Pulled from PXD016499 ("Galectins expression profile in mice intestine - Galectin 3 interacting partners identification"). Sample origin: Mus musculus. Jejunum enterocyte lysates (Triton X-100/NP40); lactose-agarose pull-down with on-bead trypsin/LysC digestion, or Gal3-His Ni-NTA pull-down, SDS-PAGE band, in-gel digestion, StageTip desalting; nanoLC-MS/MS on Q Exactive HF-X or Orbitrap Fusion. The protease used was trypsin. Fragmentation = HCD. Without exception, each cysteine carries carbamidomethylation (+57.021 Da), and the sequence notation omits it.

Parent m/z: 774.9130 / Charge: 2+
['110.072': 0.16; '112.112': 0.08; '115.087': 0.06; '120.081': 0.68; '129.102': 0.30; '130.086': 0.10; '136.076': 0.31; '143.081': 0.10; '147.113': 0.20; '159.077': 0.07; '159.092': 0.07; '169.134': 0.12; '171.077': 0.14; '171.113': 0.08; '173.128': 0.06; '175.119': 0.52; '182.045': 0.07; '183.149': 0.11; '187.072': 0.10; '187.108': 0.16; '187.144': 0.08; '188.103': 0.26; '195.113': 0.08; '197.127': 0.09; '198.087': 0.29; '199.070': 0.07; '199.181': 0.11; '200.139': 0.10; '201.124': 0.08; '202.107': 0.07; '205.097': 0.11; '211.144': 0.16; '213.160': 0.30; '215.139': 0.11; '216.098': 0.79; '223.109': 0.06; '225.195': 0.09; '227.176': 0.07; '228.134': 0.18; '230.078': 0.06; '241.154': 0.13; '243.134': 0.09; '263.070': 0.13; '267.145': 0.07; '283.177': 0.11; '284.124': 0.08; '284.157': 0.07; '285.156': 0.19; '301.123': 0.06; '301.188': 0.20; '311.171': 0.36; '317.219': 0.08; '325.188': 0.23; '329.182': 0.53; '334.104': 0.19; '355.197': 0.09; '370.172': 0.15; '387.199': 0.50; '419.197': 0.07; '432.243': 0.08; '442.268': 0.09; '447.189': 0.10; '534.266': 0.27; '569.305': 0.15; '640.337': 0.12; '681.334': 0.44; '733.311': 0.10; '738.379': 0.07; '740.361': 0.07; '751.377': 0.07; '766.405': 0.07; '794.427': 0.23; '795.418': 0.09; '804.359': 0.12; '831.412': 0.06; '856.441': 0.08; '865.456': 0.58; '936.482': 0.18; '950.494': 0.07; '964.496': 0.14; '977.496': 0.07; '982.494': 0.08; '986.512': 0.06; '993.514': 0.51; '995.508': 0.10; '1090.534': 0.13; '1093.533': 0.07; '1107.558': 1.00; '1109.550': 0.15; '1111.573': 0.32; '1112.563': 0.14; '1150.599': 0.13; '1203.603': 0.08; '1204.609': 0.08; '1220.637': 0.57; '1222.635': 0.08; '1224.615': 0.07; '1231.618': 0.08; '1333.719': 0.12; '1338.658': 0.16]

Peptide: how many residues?
The peptide is 14 residues long.

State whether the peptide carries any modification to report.
Modifications to report: none.

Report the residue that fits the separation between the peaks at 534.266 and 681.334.
Measured gap 147.068 versus residue mass 147.068: a match to phenylalanine (F).

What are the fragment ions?
115.087,int(AA-CO)
120.081,imm F
143.081,int(AA)
175.119,y(1)
187.144,int(TL-CO)
188.103,a(2)
197.127,int(TL-H2O)
198.087,b(2)-H2O
199.070,b(2)-NH3
199.181,int(LL-CO)
200.139,int(LN-CO)
215.139,int(TL)
216.098,b(2)
227.176,int(LL)
228.134,int(LN)
285.156,int(LNG)
301.188,a(3)
311.171,b(3)-H2O
329.182,b(3)
370.172,y(3)-NH3
387.199,y(3)
442.268,b(4)
534.266,y(4)
681.334,y(5)
738.379,b(8)-NH3
766.405,precursor-NH3 2+
794.427,y(6)
865.456,y(7)
993.514,y(9)
1090.534,y(10)-NH3
1107.558,y(10)
1203.603,y(11)-NH3
1204.609,y(11)-NH3 13C
1220.637,y(11)
1333.719,y(12)

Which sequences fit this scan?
{"NTLLNGAAIFFPDR": "99%"}

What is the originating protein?
Zinc finger ZZ-type and EF-hand domain-containing protein 1 (Zzef1, Q5SSH7), residues 857 to 870.

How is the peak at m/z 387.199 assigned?
That peak, m/z 387.199, is y(3): the last 3 residues (PDR), charge 1+.